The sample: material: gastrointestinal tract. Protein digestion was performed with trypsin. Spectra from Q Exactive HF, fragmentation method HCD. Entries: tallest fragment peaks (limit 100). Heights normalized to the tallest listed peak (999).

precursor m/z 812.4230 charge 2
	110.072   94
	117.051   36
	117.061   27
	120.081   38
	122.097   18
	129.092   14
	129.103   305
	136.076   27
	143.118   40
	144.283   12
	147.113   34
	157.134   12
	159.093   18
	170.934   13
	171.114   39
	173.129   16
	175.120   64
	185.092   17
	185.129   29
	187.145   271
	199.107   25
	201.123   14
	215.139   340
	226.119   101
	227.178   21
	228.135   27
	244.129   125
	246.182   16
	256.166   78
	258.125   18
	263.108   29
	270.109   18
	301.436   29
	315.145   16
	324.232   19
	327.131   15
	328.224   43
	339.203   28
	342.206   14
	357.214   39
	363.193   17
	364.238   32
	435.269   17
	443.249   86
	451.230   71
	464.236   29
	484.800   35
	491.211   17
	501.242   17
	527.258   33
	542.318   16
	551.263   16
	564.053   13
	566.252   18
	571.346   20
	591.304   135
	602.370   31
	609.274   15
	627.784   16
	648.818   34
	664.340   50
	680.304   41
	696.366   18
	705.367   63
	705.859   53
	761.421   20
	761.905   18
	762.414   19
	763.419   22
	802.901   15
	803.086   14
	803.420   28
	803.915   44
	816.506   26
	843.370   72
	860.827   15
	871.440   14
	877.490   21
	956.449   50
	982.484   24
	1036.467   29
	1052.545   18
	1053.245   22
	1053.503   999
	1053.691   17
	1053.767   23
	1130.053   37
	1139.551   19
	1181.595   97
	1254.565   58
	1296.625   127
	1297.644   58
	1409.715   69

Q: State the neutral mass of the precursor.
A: With 1.00728 as the proton mass, (m/z − 1.00728) × 2 = 1622.831 Da.

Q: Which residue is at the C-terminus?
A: R (arginine).

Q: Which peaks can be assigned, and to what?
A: immonium F 120.081 | immonium Y 136.076 | y1 175.120 | a2 187.145 | b2 215.139 | int(LL) 227.178 | int(DK) 244.129 | b3 328.224 | int(LLD) 342.206 | int(LDK) 357.214 | b4 443.249 | y3 451.230 | y8++ 527.258 | y4 566.252 | b5 571.346 | y9++ 591.304 | y10++ 648.818 | y5 680.304 | y11++ 705.367 | y12++ 761.905 | y12++ 13C 762.414 | precursor-H2O++ 803.420 | precursor-NH3++ 803.915 | y6 843.370 | y7 956.449 | y8-NH3 1036.467 | y8 1053.503 | y9 1181.595 | y10 1296.625 | y11 1409.715

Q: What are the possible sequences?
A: TLLDKPLYNDFER, 0.99

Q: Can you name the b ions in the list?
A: b2, b3, b4 and b5.

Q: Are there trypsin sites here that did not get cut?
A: No, none.

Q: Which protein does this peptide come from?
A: Arachidonate 5-lipoxygenase a (alox5a, B8A697), residues 36 to 48.

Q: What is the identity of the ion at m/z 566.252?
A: Ion y4 is the peak at m/z 566.252: the last 4 residues (DFER), charge 1+.